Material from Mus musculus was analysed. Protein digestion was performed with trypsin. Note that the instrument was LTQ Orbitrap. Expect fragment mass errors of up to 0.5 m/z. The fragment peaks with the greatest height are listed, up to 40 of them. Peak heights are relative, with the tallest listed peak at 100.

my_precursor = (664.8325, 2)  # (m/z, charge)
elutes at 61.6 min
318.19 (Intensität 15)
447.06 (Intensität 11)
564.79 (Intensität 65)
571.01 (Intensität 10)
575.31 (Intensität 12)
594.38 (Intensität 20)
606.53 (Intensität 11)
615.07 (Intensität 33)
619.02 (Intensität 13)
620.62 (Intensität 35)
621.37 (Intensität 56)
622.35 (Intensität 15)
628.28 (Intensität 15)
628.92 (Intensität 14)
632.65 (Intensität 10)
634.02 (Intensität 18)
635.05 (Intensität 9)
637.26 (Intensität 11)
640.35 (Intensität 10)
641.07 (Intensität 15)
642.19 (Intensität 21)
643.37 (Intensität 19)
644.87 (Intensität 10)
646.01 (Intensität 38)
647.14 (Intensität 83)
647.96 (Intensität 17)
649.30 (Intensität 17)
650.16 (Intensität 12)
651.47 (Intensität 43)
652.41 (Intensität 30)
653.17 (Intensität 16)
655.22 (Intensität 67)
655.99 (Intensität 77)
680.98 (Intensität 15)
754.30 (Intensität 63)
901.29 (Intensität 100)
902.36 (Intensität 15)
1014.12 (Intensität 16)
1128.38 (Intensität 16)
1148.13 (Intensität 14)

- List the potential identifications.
  VTNLFC(+57.02)FEHR(+6.02)
Est. probability: 99%

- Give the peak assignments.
  318.19 y2
447.06 y3
564.79 y8^2
575.31 b5
594.38 y4
615.07 y9^2
655.99 prec-H2O^2
754.30 y5
901.29 y6
902.36 y6 isotope
1128.38 y8

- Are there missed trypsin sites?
  Zero missed sites.

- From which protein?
  Zinc finger protein-like 1 (Zfpl1, Q9DB43), residues 11 to 20.